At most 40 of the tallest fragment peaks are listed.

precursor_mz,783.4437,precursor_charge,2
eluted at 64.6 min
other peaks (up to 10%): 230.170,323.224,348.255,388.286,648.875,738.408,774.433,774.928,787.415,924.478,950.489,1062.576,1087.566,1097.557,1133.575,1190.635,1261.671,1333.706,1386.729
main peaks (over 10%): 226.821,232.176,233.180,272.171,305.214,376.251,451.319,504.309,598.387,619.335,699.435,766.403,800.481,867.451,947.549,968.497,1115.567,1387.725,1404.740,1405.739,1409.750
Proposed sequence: [+304.2071]-AQDFTTFK[+304.2071]
Assignment confidence: 0.99
Mods: a TMTpro tag on the N-terminus and a TMTpro tag on K8; Calculated mass: 1564.8746 Da; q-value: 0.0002; Observed mass: 1564.873 Da; Order not fixed by the main ion series: none
Peaks accounted for:
mz,ion
305.214,intact tag
348.255,a1
376.251,b1
451.319,y1
504.309,b2
598.387,y2
619.335,b3
699.435,y3
738.408,a4
766.403,b4
774.433,parent-H2O++
774.928,parent-NH3++
800.481,y4
867.451,b5
947.549,y5
950.489,b6-H2O
968.497,b6
1062.576,y6
1087.566,a7
1097.557,b7-H2O
1115.567,b7
1190.635,y7

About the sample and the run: Protein cleavage by trypsin. Source instrument: Orbitrap Fusion Lumos.